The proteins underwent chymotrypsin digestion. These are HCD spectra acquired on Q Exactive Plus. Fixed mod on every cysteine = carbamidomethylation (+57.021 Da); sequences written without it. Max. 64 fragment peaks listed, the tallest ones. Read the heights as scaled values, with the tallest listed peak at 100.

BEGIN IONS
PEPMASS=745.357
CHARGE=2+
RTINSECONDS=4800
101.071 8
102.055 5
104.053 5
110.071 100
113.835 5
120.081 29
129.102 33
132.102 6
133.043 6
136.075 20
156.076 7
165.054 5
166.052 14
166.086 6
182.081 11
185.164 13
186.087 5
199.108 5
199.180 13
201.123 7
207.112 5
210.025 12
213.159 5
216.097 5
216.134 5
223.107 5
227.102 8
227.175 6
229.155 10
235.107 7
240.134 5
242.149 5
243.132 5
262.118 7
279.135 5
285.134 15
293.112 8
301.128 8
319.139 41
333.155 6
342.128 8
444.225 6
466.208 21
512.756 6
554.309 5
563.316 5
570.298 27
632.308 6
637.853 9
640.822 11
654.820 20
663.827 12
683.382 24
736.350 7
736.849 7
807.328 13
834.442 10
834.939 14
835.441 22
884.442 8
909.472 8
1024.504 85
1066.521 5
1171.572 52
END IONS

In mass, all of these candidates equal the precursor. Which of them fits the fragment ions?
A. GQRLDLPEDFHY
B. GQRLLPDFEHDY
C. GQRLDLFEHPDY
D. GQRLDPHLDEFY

A (GQRLDLPEDFHY). Matches (b and y ions) = 12 for A, 3 for B, 6 for C and 4 for D.

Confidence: 99%
Labelled peaks:
imm. Q: 101.071
imm. E: 102.055
imm. H: 110.071
imm. F: 120.081
imm. Y: 136.075
y1: 182.081
b2: 186.087
internal PE-28: 199.108
internal PE: 227.102
internal FH: 285.134
y2-18: 301.128
y2: 319.139
internal PED: 342.128
y3: 466.208
b9(2+): 512.756
b5: 570.298
b11(2+): 654.820
b6: 683.382
precursor-18(2+): 736.350
precursor-17(2+): 736.849
y6: 807.328
b8: 909.472
b9: 1024.504
b10: 1171.572